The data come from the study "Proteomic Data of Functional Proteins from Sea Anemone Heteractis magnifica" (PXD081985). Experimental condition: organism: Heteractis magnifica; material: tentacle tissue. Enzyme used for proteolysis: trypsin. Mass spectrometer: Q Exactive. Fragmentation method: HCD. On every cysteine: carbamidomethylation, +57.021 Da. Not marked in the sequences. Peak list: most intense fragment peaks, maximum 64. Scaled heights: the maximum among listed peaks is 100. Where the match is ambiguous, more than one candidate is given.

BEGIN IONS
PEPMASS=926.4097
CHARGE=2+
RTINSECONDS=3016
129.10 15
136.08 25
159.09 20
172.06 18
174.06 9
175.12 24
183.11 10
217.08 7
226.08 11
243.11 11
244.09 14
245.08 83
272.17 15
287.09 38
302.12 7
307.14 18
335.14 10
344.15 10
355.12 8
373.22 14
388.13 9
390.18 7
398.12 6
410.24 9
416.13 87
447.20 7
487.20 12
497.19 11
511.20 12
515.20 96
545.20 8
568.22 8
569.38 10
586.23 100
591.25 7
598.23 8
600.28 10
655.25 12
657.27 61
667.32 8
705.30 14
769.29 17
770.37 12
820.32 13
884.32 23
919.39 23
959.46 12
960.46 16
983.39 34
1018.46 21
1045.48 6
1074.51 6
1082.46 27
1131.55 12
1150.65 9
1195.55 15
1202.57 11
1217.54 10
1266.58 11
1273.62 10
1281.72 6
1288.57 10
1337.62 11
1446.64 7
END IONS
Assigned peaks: y2 = 307.14, y4 = 511.20, y5 = 598.23, y6 = 655.25, y7 = 769.29, y8 = 884.32, y9 = 983.39, y10 = 1082.46, y11 = 1195.55, y12 = 1266.58, y13 = 1337.62, b1 = 172.06, b2 = 287.09, b4 = 515.20, b5 = 586.23, b6 = 657.27, y1-H2O = 129.10, y3-CH4SO = 390.18, y4-CH4SO = 447.20, y6-CH4SO = 591.25, y7-CH4SO = 705.30, y8-CH4SO = 820.32, y9-CH4SO = 919.39, y10-CH4SO = 1018.46, y11-CH4SO = 1131.55, y12-CH4SO = 1202.57, y13-CH4SO = 1273.62, b4-H2O = 497.19, b5-H2O = 568.22, a4 = 487.20, int DDI = 344.15
Candidates:
  [Acetyl]-EDDIAALVVDNGSGM[Oxidation]CK	99%
PTMs: acetylation on the N-terminus and oxidation on M15; Precursor error: +1.2 ppm; Share of listed intensity explained: 57%; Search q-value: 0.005; Stretches of unproven order: D3-I4, G14-M15, C16-K17